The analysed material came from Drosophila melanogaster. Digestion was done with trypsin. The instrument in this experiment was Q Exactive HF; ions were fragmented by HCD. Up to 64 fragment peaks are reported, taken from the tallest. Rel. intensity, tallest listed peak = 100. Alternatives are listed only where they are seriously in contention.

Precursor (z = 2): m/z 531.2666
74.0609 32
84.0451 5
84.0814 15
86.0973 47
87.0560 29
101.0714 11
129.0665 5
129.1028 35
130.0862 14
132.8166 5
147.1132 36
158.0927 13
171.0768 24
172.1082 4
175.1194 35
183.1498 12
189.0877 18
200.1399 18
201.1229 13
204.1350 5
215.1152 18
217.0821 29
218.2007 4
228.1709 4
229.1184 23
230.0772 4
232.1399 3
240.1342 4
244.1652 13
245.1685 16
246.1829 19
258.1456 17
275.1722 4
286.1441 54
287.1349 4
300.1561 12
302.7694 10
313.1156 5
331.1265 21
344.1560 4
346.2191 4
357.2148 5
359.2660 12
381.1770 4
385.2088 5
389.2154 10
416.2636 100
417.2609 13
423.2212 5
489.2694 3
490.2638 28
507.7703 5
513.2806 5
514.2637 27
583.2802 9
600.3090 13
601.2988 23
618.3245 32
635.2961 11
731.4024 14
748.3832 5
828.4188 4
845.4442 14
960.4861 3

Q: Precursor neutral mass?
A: Neutral mass: 1060.519 Da; formula: (m/z − 1.00728) × 2.

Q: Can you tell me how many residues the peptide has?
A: Residues: 9.

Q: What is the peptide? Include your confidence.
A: TDNIQTNQK, 99%

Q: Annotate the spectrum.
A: y1 = 147.1132, y2 = 275.1722, y3 = 389.2154, y4 = 490.2638, y5 = 618.3245, y6 = 731.4024, y7 = 845.4442, y8 = 960.4861, b2 = 217.0821, b3 = 331.1265, y1-H2O = 129.1028, y1-NH3 = 130.0862, y2-NH3 = 258.1456, y5-H2O = 600.3090, y5-NH3 = 601.2988, y7-NH3 = 828.4188, b3-H2O = 313.1156, a1 = 74.0609, a2 = 189.0877, internal-QTN = 344.1560, imm. Q-NH3 = 84.0451, imm. K-NH3 = 84.0814, imm. L/I = 86.0973, imm. N = 87.0560, imm. Q = 101.0714

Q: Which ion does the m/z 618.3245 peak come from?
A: It is y5 at m/z 618.3245: the last 5 residues (QTNQK), charge 1+.

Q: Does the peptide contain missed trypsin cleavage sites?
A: None were missed.